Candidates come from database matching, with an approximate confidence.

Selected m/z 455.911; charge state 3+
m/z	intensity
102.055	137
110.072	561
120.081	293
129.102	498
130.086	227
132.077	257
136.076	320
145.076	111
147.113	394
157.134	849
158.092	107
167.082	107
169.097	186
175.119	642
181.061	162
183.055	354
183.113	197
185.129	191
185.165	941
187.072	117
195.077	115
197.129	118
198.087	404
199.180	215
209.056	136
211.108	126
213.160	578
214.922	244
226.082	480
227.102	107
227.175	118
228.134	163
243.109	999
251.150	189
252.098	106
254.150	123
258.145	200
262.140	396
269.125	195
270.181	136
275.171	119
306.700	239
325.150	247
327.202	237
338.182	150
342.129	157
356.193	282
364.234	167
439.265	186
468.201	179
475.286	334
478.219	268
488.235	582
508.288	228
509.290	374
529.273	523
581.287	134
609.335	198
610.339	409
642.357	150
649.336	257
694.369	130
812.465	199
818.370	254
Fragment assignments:
102.055	E immonium
110.072	H immonium
129.102	y1-H2O
130.086	y1-NH3
147.113	y1
157.134	a2
185.129	b2
262.140	y2
342.129	internal-PED
364.234	internal-LLH
468.201	internal-LHC[Carbamidomethyl]G
478.219	y8^2
488.235	y4
818.370	y7
Ranked matches: {"AILLHC[Carbamidomethyl]GIPEDK": "99%"}
Modifications: carbamidomethylation on C6; Calculated monoisotopic mass: 1364.7122 Da; Backbone bonds with an ion: 6 of 11; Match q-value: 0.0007; Taxon: Homo sapiens

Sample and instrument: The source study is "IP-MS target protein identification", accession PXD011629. Sample details: material: SDS-PAGE gel band of immunoprecipitate; treatment: immunoprecipitation with monoclonal antibody; extract: antibody pull-down, in-gel digest. Enzyme used for proteolysis: trypsin. The peptide ions were fragmented by HCD.